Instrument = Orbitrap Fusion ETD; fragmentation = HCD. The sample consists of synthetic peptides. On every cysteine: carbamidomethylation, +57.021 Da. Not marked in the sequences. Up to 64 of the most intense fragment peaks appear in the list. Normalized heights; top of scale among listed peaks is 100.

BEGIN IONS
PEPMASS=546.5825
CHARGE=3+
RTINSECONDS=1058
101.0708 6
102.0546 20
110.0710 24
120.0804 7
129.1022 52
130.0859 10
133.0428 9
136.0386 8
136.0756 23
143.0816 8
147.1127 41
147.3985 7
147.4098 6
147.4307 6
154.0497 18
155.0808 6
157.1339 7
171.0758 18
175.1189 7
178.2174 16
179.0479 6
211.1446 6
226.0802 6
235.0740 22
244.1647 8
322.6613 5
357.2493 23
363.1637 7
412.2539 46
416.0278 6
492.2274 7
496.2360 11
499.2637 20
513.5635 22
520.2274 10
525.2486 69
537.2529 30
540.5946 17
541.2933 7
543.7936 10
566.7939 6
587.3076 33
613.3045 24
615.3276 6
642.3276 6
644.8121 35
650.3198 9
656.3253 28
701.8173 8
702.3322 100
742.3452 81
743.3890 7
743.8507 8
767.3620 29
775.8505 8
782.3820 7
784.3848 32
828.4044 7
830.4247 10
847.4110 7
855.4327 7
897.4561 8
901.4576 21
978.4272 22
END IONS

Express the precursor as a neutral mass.
It is 1636.726 Da, since (m/z − 1.00728) × 3 gives that value.

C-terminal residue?
Lysine (K).

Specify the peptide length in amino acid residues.
15 residues long.

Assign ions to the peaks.
101.0708 -> imm(Q), 102.0546 -> imm(E), 129.1022 -> y1-18, 130.0859 -> y1-17, 147.1127 -> y1, 171.0758 -> b2-64, 235.0740 -> b2, 357.2493 -> y3, 525.2486 -> precursor-64^3, 543.7936 -> y10^2, 587.3076 -> y11^2, 615.3276 -> y5, 644.8121 -> y12^2, 702.3322 -> y13^2, 743.3890 -> y6, 743.8507 -> y14-64^2, 775.8505 -> y14^2, 830.4247 -> y7, 901.4576 -> y8

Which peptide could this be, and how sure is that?
#1 SM(+15.99)DDSGKASQEEPLK [99%]

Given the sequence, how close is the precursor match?
The calculated m/z is 546.5823, so the error is +0.4 ppm.

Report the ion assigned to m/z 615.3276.
The m/z 615.3276 peak is y5, meaning the last 5 residues (EEPLK), charge 1+.

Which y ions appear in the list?
y1, y3, y5, y6, y7, y8, y10, y11, y12, y13 and y14.